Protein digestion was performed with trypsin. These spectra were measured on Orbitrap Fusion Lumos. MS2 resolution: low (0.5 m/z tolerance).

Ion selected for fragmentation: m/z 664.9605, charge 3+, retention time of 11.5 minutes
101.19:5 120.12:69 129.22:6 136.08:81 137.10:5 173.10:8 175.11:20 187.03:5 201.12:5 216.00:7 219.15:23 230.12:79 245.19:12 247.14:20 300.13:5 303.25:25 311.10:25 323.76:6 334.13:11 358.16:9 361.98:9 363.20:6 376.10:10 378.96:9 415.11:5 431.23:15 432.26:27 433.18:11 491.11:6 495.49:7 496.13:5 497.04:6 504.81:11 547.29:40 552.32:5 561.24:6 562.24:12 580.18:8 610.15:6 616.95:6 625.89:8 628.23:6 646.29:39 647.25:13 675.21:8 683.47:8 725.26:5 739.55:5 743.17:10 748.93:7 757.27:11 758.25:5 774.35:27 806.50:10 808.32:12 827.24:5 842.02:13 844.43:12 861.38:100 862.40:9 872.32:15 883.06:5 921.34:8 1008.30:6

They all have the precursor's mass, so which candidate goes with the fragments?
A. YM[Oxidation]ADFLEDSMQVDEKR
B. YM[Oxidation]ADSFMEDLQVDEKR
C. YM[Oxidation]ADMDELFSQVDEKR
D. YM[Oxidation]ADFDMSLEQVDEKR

C, i.e. YM[Oxidation]ADMDELFSQVDEKR.

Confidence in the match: 99%
Peak labels:
* 175.11 = y1 +R
* 303.25 = y2 +K
* 432.26 = y3 +E
* 547.29 = y4 +D
* 646.29 = y5 +V
* 323.76 = y5++
* 774.35 = y6 +Q
* 861.38 = y7 +S
* 431.23 = y7++
* 504.81 = y8++ +F
* 561.24 = y9++ +L
* 625.89 = y10++ +E
* 683.47 = y11++ +D
* 748.93 = y12++ +M
* 806.50 = y13++ +D
* 842.02 = y14++ +A
* 311.10 = b2 +YM[Oxidation]
* 497.04 = b4 +AD
* 628.23 = b5 +M
* 743.17 = b6 +D
* 872.32 = b7 +E
* 844.43 = y7-NH3
* 552.32 = y9-H2O++
* 616.95 = y10-H2O++
* 725.26 = b6-H2O
* 120.12 = imm. F
* 136.08 = imm. Y
* 647.25 = y5 M+1
* 862.40 = y7 M+1